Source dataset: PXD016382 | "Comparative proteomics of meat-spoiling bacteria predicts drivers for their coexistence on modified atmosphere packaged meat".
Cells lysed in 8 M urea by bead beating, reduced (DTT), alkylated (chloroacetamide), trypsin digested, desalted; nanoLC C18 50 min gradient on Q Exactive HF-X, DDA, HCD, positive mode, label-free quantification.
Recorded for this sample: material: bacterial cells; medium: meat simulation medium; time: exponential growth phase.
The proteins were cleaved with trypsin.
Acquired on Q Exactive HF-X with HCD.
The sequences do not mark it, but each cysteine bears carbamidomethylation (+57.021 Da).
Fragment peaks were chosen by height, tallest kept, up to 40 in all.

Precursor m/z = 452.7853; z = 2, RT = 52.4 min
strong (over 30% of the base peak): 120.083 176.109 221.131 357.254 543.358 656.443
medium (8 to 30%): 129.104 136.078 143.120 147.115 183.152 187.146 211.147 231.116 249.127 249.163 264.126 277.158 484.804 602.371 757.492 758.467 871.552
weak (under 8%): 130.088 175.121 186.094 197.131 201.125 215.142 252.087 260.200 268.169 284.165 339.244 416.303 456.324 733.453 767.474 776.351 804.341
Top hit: FTISVPLK
Certainty: almost certain, 99%
Other candidates: none found
Mods: none
Calculated mass: 903.5430 Da
Explained intensity: 69%
Backbone bonds with an ion: 7 of 7
Taxon: Carnobacterium maltaromaticum
Precursor neutral mass: 903.556 Da
Fragment annotation:
F immonium: 120.083
y1-H2O: 129.104
y1-NH3: 130.088
y1: 147.115
internal PL-CO: 183.152
internal TI-CO: 187.146
internal VP: 197.131
internal IS: 201.125
internal PL: 211.147
internal TI: 215.142
a2: 221.131
b2-H2O: 231.116
b2: 249.127
y2: 260.200
internal SVP: 284.165
y3-H2O: 339.244
y3: 357.254
y4: 456.324
y5: 543.358
y6: 656.443
y7: 757.492